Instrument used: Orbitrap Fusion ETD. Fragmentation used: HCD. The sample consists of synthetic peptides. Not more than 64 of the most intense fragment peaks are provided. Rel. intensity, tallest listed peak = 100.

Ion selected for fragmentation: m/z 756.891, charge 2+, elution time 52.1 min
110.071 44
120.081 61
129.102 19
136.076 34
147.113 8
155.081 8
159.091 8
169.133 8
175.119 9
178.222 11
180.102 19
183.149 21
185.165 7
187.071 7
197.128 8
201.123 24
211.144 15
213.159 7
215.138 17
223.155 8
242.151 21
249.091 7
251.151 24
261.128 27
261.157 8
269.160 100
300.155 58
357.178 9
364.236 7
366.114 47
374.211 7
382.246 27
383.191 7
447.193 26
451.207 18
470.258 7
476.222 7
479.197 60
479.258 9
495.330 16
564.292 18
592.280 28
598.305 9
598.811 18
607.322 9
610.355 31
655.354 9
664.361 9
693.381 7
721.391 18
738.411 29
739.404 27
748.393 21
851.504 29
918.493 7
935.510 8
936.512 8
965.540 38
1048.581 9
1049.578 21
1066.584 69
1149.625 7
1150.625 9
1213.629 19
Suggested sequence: ADIM(+15.99)TNLQDIIHL (99%)
Modified residues: oxidation on M4 | Calculated monoisotopic mass: 1511.7654 Da | Bonds covered: 10 of 12 | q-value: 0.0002 | Precursor neutral mass: 1511.767 Da | Peptide ends: one end was not made by the enzyme | Residues whose order the peaks leave open: A1-D2, H12-L13
Identified fragments: 110.071 is imm. H | 187.071 is b2 | 242.151 is LQ internal | 249.091 is M(+15.99)T internal | 251.151 is y2-H2O | 261.128 is IM(+15.99) internal | 269.160 is y2 | 300.155 is b3 | 357.178 is LQD internal | 364.236 is y3-H2O | 382.246 is y3 | 383.191 is b4-CH4SO | 447.193 is b4 | 470.258 is LQDI internal | 476.222 is IM(+15.99)TN internal | 479.258 is DIIH internal | 495.330 is y4 | 598.305 is y10-H2O²⁺ | 598.811 is y10-NH3²⁺ | 607.322 is y10²⁺ | 610.355 is y5 | 655.354 is y11-NH3²⁺ | 738.411 is y6 | 739.404 is y6 13C | 748.393 is parent-NH3²⁺ | 851.504 is y7 | 965.540 is y8 | 1048.581 is y9-H2O | 1049.578 is y9-NH3 | 1066.584 is y9 | 1149.625 is y10-CH4SO | 1150.625 is y10-CH4SO 13C | 1213.629 is y10